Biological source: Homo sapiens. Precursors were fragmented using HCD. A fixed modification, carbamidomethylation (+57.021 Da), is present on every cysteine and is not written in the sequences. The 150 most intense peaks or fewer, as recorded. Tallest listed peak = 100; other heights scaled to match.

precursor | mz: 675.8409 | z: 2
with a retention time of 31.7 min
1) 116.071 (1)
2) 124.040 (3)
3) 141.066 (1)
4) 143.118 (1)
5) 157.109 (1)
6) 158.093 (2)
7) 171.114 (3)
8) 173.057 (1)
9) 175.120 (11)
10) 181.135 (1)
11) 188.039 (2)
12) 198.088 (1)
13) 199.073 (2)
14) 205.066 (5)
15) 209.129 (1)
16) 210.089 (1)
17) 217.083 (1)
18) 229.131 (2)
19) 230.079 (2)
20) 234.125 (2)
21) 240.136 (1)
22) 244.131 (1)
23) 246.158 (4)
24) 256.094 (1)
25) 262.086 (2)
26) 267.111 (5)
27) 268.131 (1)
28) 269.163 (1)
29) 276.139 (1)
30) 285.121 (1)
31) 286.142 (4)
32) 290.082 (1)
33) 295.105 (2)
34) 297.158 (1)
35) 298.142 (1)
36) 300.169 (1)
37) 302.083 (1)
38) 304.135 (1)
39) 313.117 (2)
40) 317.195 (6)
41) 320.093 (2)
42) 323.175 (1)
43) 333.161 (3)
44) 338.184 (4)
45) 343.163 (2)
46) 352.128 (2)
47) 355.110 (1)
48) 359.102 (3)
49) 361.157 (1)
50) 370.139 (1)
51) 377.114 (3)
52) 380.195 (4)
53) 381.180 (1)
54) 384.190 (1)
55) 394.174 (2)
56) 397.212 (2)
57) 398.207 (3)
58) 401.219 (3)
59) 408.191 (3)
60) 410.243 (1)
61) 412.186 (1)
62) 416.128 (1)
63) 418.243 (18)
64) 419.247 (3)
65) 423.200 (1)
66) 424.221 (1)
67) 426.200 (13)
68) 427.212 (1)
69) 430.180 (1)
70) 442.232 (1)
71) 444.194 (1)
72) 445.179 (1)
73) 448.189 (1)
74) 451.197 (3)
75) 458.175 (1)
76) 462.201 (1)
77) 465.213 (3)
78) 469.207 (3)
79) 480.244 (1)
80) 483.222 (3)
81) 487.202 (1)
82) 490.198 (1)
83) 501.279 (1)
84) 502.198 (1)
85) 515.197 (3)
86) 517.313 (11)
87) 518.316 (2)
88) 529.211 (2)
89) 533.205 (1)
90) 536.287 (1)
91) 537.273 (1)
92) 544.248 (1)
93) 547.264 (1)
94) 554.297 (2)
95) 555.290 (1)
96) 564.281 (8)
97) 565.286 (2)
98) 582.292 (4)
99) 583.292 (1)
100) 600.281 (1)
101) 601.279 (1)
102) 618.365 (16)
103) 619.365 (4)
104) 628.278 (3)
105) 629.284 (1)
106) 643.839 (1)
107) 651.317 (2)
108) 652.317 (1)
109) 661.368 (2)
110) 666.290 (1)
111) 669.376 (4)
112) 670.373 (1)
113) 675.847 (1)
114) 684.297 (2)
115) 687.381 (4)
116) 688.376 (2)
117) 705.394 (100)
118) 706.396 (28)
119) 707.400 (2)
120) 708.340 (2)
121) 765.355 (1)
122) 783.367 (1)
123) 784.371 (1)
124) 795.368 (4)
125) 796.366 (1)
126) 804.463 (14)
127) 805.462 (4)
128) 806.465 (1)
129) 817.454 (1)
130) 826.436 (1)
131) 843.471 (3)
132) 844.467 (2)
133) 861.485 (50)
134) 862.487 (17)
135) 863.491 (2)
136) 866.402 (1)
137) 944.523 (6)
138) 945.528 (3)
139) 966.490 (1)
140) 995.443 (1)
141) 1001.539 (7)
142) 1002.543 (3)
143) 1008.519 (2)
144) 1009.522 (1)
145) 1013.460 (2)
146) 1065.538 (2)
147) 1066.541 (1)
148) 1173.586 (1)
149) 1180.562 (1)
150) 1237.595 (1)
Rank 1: LGDGM[Oxidation]GVSTVTAAR
How sure: 99%
PTMs: oxidation on M5
Chemical formula: C54H95N17O21S
Explained intensity: 74%
Precursor neutral mass: 1349.667 Da
Order not shown by the fragments: none
Fragment ions:
a2	143.12
y1-H2O	157.11
y1-NH3	158.09
b2	171.11
internal GD	173.06
y1	175.12
internal GM[Oxidation]	205.07
y2-NH3	229.13
internal GDG	230.08
internal GVS	244.13
y2	246.16
internal GM[Oxidation]G	262.09
b3-H2O	268.13
b3	286.14
y3-NH3	300.17
internal M[Oxidation]GV	304.14
y3	317.20
internal DGM[Oxidation]	320.09
b4	343.16
internal GM[Oxidation]GV	361.16
internal GDGM[Oxidation]	377.11
y4-NH3	401.22
y4	418.24
y4+i	419.25
b5-CH4SO	426.20
b6-CH4SO	483.22
b5	490.20
y5	517.31
y5+i	518.32
b6-H2O	529.21
b7-CH4SO	582.29
b7-CH4SO+i	583.29
y6	618.37
y6+i	619.37
b7-H2O	628.28
b7-H2O+i	629.28
prec-CH4SO²⁺	643.84
prec²⁺	675.85
y7-H2O	687.38
y7	705.39
y7+i	706.40
y7+2i	707.40
y8	804.46
y8+i	805.46
y8+2i	806.47
y9-H2O	843.47
y9-H2O+i	844.47
y9	861.49
y9+i	862.49
y9+2i	863.49
y10-CH4SO	944.52
y10-CH4SO+i	945.53
y11-CH4SO	1001.54
y11-CH4SO+i	1002.54
y10	1008.52
y10+i	1009.52
y11	1065.54
y11+i	1066.54
y13-CH4SO	1173.59
y12	1180.56
y13	1237.60